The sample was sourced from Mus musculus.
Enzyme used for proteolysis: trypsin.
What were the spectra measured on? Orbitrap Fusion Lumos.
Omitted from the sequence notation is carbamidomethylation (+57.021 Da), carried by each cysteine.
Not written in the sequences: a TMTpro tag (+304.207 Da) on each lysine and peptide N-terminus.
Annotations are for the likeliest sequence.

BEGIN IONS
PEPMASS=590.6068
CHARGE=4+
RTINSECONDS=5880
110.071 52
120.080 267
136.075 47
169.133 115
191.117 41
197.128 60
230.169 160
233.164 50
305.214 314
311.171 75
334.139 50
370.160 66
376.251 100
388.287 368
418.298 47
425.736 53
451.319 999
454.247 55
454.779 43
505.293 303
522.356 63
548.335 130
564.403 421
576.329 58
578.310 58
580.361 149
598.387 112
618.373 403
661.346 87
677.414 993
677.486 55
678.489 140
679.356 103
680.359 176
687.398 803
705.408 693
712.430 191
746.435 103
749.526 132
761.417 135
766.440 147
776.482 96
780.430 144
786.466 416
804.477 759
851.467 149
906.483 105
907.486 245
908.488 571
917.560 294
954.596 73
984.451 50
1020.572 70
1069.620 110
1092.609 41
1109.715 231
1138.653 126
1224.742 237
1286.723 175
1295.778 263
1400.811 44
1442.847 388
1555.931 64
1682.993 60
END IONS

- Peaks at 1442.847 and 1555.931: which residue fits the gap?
  The spacing of 113.084 matches leucine or isoleucine (L/I), whose residue mass is 113.084.

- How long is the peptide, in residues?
  13 residues.

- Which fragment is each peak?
  451.319  y(1)
580.361  y(2)
677.414  y(3)
1109.715  y(4)
1224.742  y(5)
1295.778  y(6)
1442.847  y(7)
1555.931  y(8)
376.251  b(1)
505.293  b(2)
618.373  b(3)
705.408  b(4)
804.477  b(5)
917.560  b(6)
1682.993  b(10)
687.398  b(4)-H2O
786.466  b(5)-H2O
776.482  a(5)
334.139  int(FAD)
548.335  int(DK)
766.440  int(FADK)
120.080  imm F
305.214  intact tag

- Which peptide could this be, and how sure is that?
  1. AELSVIFADKPEK	firm
Likely also present: GTDTVAGIALIK [z=3] - y(2) 564.403, b(3) 578.310, y(3) 677.486, b(4) 679.356, b(7) 906.483